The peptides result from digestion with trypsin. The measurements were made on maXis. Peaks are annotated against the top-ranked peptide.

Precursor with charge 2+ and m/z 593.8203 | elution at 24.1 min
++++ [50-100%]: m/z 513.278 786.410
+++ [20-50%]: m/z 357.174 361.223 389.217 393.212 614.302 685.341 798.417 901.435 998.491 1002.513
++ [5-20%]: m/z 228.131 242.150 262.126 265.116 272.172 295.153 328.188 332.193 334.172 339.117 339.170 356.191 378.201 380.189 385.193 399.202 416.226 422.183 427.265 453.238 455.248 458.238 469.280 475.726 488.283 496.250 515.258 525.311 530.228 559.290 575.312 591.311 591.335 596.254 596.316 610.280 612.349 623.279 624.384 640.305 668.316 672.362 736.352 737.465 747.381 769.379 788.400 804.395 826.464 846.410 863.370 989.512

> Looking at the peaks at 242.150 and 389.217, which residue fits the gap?
The step is 147.067; phenylalanine (F) has residue mass 147.068 and matches it.

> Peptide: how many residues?
11 residues.

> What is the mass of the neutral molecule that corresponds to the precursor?
In daltons, 1185.626, from (m/z − 1.00728) × 2.

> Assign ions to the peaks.
b3 = 242.150, y2-NH3 = 295.153, y6-H2O++ = 334.172, a4 = 361.223, b4 = 389.217, y5 = 614.302, y6-NH3 = 668.316, y6 = 685.341, y7 = 798.417, y9 = 1002.513

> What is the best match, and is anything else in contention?
1) IAGFLASNTHR (99%)

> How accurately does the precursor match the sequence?
The computed m/z is 593.8200; the error is therefore +0.5 ppm.

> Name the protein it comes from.
Nuclear pore complex protein NUP93A (NUP93A, O22224), residues 837 to 847; it is shared, with other genes numbering 1.